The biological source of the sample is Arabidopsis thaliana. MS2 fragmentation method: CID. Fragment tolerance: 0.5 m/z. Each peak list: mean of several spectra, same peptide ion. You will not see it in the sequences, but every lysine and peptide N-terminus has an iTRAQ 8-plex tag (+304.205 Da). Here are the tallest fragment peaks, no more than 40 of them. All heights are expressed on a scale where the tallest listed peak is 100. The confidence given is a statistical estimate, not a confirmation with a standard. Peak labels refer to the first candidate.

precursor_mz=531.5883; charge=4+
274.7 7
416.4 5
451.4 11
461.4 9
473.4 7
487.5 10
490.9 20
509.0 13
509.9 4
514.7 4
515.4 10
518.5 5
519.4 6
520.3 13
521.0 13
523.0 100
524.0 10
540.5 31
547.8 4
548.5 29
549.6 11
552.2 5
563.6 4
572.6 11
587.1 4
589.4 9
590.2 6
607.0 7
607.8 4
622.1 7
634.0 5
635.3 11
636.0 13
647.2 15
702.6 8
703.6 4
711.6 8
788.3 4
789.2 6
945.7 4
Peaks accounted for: 451.4 -> y1, 548.5 -> y2, 274.7 -> y2²⁺, 490.9 -> y3²⁺, 540.5 -> y4²⁺, 647.2 -> y6²⁺, 711.6 -> y7²⁺, 518.5 -> b2, 589.4 -> b3, 416.4 -> b5²⁺, 945.7 -> b6, 473.4 -> b6²⁺, 523.0 -> b7²⁺, 572.6 -> b8²⁺, 549.6 -> y2 iso1
Top hit: VNALENVVKPK, 99%
Modifications: only the fixed ones
Intensity explained: 60%
Cleavages seen: 9 of 10
Protein: V-type proton ATPase subunit D (VHA-D, Q9XGM1)
Position in protein: 171-181
Order taken from the database: V1-N2